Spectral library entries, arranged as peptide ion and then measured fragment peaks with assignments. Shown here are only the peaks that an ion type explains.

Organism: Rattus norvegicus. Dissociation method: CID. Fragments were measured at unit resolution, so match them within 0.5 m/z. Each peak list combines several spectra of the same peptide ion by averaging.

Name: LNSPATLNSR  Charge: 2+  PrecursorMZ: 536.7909
262.20 721 "y2"; 298.10 1711 "b3-NH3"; 376.20 2388 "y3"; 379.80 4744 "y7++"; 423.30 4418 "y8++"; 489.40 1458 "y4"; 528.20 10000 "precursor-H2O++"; 590.40 2129 "y5"; 661.50 826 "y6"; 740.40 575 "y7-H2O"
758.40 5268 "y7"; 759.50 1200 "y7 M+1"; 845.50 1459 "y8"
Chance of being right: 99%

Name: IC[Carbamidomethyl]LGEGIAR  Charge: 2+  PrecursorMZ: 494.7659
257.10 818 "b2-NH3"; 274.10 2390 "b2"; 387.30 1045 "b3"; 416.40 1091 "y4"; 573.40 359 "b5"; 602.40 4653 "y6"; 715.50 10000 "y7"; 716.40 478 "y7 M+1"; 725.50 212 "b7-H2O"; 743.50 210 "b7"
875.60 644 "y8"
Chance of being right: 99%

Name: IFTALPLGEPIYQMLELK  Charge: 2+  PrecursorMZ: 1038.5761
415.20 189 "b4-H2O"; 433.20 302 "b4"; 518.30 423 "a5"; 528.30 939 "b5-H2O"; 529.30 163 "b5-H2O M+1"; 546.30 1117 "b5"; 547.30 219 "b5 M+1"; 738.50 239 "b7-H2O"; 756.40 367 "b7"; 766.10 1632 "y13++"
813.50 261 "b8"; 822.50 365 "y14++"; 942.40 1056 "b9"; 943.40 324 "b9 M+1"; 1011.60 1488 "a10"; 1020.60 361 "y8-NH3"; 1134.50 2383 "y9"; 1135.50 1210 "y9 M+1"; 1152.60 134 "b11"; 1320.60 1226 "y11"
1321.60 813 "y11 M+1"; 1530.70 10000 "y13"; 1531.60 7036 "y13 M+1"; 1643.80 278 "y14"; 1644.70 199 "y14 M+1"
Chance of being right: 99%

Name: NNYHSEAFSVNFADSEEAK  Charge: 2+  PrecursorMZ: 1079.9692
529.30 1462 "b4"; 563.30 5799 "y5"; 564.40 1110 "y5 M+1"; 616.40 1205 "b5"; 678.30 1891 "y6"; 727.30 1337 "b6-H2O"; 745.30 1915 "b6"; 749.40 2307 "y7"; 798.40 1274 "b7-H2O"; 799.30 2049 "b7-NH3"
816.30 3592 "b7"; 884.60 4363 "y16++"; 896.40 2660 "y8"; 897.40 1349 "y8 M+1"; 945.40 1840 "b8-H2O"; 946.40 2992 "b8-NH3"; 963.30 6329 "b8"; 964.40 2051 "b8 M+1"; 966.20 2513 "y17++"; 1010.40 9499 "y9"
1011.50 2888 "y9 M+1"; 1032.40 1478 "b9-H2O"; 1050.30 1708 "b9"; 1109.50 2285 "y10"; 1131.40 3888 "b10-H2O"; 1132.50 1913 "b10-H2O M+1"; 1149.40 2436 "b10"; 1196.50 10000 "y11"; 1197.50 3479 "y11 M+1"; 1263.50 1437 "b11"
1343.50 6786 "y12"; 1344.50 2887 "y12 M+1"; 1410.50 1931 "b12"; 1411.50 1060 "b12 M+1"; 1414.60 5420 "y13"; 1415.60 2574 "y13 M+1"; 1481.60 1668 "b13"; 1543.50 2563 "y14"; 1544.60 1291 "y14 M+1"; 1579.60 1831 "b14-NH3"
1596.60 5195 "b14"; 1597.60 2668 "b14 M+1"; 1630.60 6259 "y15"; 1631.60 3247 "y15 M+1"; 1767.80 1883 "y16"; 1768.70 1113 "y16 M+1"; 1941.70 1318 "b17"
Chance of being right: 99%

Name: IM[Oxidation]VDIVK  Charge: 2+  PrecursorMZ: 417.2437
246.20 355 "y2"; 261.10 1752 "b2"; 359.30 1248 "y3"; 474.40 1017 "y4"; 475.30 1025 "b4"; 476.40 148 "b4 M+1"; 573.50 10000 "y5"; 574.40 2603 "y5 M+1"; 588.40 474 "b5"; 589.40 108 "b5 M+1"
687.40 803 "b6"; 688.40 208 "b6 M+1"; 720.50 3032 "y6"; 721.50 881 "y6 M+1"
Chance of being right: 99%

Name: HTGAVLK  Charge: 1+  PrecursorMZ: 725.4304
448.40 1923 "b5-H2O"; 449.50 446 "b5-H2O M+1"; 466.30 3208 "b5"; 467.30 637 "b5 M+1"; 487.40 1378 "y5"; 488.50 312 "y5 M+1"; 561.40 4321 "b6-H2O"; 562.50 1349 "b6-H2O M+1"; 579.40 5132 "b6"; 580.40 1231 "b6 M+1"
588.50 1131 "y6"; 589.40 284 "y6 M+1"; 707.40 10000 "precursor-H2O"
Chance of being right: 99%